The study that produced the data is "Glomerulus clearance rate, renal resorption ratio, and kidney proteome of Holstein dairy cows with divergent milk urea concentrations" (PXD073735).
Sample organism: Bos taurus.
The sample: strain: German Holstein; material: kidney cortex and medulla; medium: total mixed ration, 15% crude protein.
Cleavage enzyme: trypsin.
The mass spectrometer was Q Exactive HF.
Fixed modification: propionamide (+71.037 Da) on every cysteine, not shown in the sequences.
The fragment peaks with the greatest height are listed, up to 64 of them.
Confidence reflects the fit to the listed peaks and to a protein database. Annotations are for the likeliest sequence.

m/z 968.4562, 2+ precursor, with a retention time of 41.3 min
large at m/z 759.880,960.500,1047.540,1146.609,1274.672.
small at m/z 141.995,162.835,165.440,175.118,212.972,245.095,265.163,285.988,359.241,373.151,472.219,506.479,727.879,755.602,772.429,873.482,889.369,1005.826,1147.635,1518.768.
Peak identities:
175.118: y1 +R
359.241: y3 +AI
772.429: y7
873.482: y8 +T
960.500: y9 +S
1047.540: y10 +S
1146.609: y11 +V
1274.672: y12 +Q
759.880: y14++ +PM[+15.9949]
889.369: b8
727.879: y14-CH4SO++
245.095: internal PM[+15.9949]
373.151: internal PM[+15.9949]Q
472.219: internal PM[+15.9949]QV
Call: SSENPM[+15.9949]QVSSTGNELAIR, 0.99
Modifications: oxidation on M6; Calculated monoisotopic mass: 1934.9004 Da; Mass error: -1.3 ppm; From protein: Cubilin (CUBN, F1MKV7); Organism: Bos taurus; Neutral mass: 1934.898 Da; Residues the ladder does not order: S1-N4, P5-M6, G12-L15, A16-I17